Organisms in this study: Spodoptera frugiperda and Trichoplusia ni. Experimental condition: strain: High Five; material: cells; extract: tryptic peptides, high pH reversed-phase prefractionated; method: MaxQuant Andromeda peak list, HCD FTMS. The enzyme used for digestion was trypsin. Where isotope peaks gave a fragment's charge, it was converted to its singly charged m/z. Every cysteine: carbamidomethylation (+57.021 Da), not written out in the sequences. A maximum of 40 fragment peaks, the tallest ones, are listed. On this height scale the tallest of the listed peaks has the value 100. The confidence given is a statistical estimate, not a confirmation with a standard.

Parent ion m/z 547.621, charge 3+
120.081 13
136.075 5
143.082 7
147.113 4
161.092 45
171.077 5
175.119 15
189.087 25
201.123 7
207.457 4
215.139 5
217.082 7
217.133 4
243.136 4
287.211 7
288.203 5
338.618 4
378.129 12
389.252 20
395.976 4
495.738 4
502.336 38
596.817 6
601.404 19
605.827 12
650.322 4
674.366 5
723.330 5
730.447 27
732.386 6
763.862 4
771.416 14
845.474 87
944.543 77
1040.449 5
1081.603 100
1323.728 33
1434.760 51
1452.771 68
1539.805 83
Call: TSELEHVDEVLTLR
Confidence: near certain
Mods: none
Elemental formula: C70H117N19O26
Calculated mass: 1639.8417 Da
Matched intensity: 87%
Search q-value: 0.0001
From protein: Hemolin (LOC113493366, A0A7E5VFP6)
Location: 261-274
Taxon: Trichoplusia ni
Stretches of unproven order: none
Peaks accounted for: 1081.60: y9+, 845.47: y7+, 1539.81: y13+, 944.54: y8+, 1452.77: y12+, 1434.76: y12-H2O+, 161.09: a2+, 502.34: y4+, 1323.73: y11+, 730.45: y6+, 189.09: b2+, 389.25: y3+, 601.40: y5+, 175.12: y1+, 605.83: y10++, 217.08: internal-SE, 596.82: y10-H2O++, 1040.45: b9+, 215.14: internal-LT, 171.08: b2-H2O+, 288.20: y2+, 243.14: internal-EL